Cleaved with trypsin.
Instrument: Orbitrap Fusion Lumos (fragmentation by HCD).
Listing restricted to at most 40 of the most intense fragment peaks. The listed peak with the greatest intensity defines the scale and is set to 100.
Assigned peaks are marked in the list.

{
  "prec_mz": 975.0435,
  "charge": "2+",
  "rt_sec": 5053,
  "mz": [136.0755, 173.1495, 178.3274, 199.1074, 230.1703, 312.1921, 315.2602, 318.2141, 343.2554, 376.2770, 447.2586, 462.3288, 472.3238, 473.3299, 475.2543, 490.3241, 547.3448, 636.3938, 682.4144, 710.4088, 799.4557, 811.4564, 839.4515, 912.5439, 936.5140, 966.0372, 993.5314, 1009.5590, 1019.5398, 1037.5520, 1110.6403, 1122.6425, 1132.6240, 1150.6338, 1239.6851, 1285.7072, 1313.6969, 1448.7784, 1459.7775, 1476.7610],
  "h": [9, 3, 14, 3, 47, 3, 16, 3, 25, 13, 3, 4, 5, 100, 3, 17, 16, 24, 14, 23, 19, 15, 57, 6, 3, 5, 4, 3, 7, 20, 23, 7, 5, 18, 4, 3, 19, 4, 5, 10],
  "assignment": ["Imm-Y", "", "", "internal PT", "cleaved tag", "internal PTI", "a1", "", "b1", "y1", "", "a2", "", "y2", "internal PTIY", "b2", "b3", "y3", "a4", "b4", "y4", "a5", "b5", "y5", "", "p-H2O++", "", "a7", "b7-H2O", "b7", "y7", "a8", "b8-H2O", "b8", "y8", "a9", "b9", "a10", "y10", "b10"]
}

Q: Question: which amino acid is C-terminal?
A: Lysine (K)

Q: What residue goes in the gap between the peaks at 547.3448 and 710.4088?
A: With a residue mass of 163.0633, tyrosine (Y) matches the gap of 163.0640.

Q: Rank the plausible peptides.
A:
#1 (tmt)-LFGYEPTIYYPK(tmt) (almost certain, 99%)

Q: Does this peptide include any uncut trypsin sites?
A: Zero.

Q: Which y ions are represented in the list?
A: y1, y2, y3, y4, y5, y7, y8 and y10.

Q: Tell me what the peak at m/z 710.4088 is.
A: The peak at m/z 710.4088 is the ion b4, which here means the first 4 residues (LFGY), charge 1+.